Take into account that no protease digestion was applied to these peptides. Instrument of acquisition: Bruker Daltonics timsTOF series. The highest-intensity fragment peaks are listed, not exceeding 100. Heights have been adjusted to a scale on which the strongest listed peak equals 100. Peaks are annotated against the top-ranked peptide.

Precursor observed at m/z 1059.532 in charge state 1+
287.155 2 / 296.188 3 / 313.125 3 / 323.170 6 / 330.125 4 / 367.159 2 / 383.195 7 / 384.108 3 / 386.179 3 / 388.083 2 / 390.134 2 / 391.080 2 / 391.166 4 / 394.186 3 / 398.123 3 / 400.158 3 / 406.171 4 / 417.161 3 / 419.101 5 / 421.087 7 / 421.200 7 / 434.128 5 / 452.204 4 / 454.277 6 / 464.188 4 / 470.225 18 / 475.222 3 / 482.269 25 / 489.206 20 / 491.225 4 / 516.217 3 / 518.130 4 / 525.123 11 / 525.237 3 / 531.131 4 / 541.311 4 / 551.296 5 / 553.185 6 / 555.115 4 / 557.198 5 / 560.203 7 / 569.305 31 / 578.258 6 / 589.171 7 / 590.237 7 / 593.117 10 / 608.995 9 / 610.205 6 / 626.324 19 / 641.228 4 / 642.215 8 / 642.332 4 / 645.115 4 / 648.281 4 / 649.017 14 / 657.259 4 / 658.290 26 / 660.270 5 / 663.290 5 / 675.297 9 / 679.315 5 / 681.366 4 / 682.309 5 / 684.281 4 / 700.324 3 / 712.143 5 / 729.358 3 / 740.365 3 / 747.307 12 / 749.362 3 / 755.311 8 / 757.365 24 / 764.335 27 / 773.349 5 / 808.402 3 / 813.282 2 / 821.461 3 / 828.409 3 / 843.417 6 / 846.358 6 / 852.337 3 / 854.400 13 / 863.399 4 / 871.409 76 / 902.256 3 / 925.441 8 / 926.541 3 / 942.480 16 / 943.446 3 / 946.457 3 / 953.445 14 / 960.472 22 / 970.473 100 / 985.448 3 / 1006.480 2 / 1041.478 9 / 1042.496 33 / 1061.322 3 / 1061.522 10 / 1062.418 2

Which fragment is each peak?
454.277 a4, 482.269 b4, 491.225 y5, 541.311 a5, 551.296 b5-H2O, 569.305 b5, 578.258 y6, 626.324 b6, 658.290 internal PVWSGM, 747.307 y7-NH3, 757.365 b7, 764.335 y7, 843.417 a8, 863.399 y8, 871.409 b8, 942.480 a9, 953.445 b9-NH3, 970.473 b9, 1042.496 prec-NH3

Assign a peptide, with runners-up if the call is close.
1. VPVWSGMNVA: confident, 99%

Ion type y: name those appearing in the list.
y5, y6, y7 and y8.